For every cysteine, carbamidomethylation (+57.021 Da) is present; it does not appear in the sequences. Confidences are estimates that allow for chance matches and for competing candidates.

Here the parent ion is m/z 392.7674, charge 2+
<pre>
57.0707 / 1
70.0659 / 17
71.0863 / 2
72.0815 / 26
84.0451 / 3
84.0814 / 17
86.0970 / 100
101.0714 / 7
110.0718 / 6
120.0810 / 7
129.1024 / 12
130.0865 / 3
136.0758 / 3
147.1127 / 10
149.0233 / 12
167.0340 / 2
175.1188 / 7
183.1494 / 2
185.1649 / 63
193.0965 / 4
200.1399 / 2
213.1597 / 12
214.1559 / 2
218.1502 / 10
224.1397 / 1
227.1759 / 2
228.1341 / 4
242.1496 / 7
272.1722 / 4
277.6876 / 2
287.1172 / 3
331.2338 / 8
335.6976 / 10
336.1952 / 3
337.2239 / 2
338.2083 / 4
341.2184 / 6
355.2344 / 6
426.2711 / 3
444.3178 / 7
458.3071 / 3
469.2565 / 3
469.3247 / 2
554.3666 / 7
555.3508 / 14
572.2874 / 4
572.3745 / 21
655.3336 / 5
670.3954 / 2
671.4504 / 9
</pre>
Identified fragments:
Imm-V	72.08
Imm-Q-NH3	84.05
Imm-K-NH3	84.08
Imm-L/I	86.10
Imm-Q	101.07
y1-H2O+	129.10
y1-NH3+	130.09
y1+	147.11
a2+	185.16
y2-H2O+	200.14
b2+	213.16
int. QL-CO	214.16
y2+	218.15
int. LL	227.18
int. VQ	228.13
int. QL	242.15
y3+	331.23
b3+	341.22
int. QLL	355.23
int. QLLA	426.27
y4+	444.32
y5-NH3+	555.35
y5+	572.37
y6+	671.45
Top candidate: LVQLLAK
Confidence in the match: firm
Modified residues: none; Chemical formula: C37H69N9O9; Calculated mass: 783.5218 Da; Precursor mass error: -2.0 ppm; Cleavages seen: 6 of 6; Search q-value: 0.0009; Stretches of unproven order: none

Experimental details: The sample material stems from Methylocystis hydrogenophila. Experimental condition: strain: SC2; material: cells. The digestion used trypsin. Acquired on Q Exactive.